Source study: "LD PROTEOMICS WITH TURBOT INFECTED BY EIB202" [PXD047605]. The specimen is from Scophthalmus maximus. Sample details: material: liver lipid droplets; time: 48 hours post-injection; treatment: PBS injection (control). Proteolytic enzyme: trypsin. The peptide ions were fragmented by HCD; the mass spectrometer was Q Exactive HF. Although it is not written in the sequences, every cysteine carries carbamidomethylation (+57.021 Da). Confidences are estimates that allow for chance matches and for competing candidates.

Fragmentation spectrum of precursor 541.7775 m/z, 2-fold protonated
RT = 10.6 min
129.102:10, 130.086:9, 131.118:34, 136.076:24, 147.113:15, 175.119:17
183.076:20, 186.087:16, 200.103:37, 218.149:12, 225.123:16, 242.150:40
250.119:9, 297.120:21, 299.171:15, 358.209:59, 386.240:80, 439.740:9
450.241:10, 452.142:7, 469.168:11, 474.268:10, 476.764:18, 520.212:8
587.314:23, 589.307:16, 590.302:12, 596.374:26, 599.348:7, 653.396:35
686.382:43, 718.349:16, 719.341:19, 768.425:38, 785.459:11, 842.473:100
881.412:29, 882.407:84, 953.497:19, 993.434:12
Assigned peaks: [(129.10, "y1-H2O"), (130.09, "y1-NH3"), (147.11, "y1"), (218.15, "y2"), (297.12, "b3-H2O"), (386.24, "y4"), (439.74, "y9-H2O++"), (469.17, "b5-H2O"), (596.37, "y6"), (653.40, "y7"), (768.43, "y8"), (953.50, "y10")]
Rank 1: EGQDGPLPAAK
Conf.: very strong
Formula: C46H75N13O17 | Cleavages seen: 7 of 10 | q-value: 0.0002 | Neutral mass: 1081.540 Da | Residues the ladder does not order: G2-Q3, P6-L7, P8-A9
Apparently also in the isolation window: LQGVVTQPGGK, charge 2, m/z 542.31; its peaks: b2 242.15, b3 299.17, y4 358.21, y6 587.31, y7 686.38, y9 842.47